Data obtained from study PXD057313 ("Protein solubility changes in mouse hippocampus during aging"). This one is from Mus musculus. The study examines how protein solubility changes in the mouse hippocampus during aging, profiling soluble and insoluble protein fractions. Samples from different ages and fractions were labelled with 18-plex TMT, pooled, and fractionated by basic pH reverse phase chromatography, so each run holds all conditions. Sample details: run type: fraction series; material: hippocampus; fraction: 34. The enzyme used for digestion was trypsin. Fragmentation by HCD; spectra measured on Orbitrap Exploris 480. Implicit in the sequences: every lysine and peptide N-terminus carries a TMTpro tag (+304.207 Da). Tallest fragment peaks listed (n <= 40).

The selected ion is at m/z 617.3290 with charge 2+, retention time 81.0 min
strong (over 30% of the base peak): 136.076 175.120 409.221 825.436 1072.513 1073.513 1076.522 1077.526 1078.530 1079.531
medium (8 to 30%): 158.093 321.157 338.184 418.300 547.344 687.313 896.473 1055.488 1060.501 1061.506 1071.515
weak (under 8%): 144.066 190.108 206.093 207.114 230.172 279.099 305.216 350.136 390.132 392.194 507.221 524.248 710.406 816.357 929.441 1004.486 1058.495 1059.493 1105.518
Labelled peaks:
- y1 +R, 175.120
- y2 +Y, 338.184
- y3 +A, 409.221
- y4 +D, 524.248
- y5 +Y, 687.313
- y6 +E, 816.357
- b1 +L, 418.300
- b2 +E, 547.344
- b3 +Y, 710.406
- b4 +D, 825.436
- b5 +A, 896.473
- y1-NH3, 158.093
- y2-NH3, 321.157
- y3-NH3, 392.194
- y4-NH3, 507.221
- internal YD, 279.099
- internal YDA, 350.136
- Imm-Y, 136.076
- intact tag, 305.216
Candidate sequences:
#1 LEYDAYR 0.99
PTMs: only the fixed ones
Theoretical neutral mass: 1232.6362 Da
Share of listed intensity explained: 50%
Bond coverage: 6 of 6
Protein match: Arfaptin-2 (Arfip2, Q8K221)
Order not fixed by the main ion series: none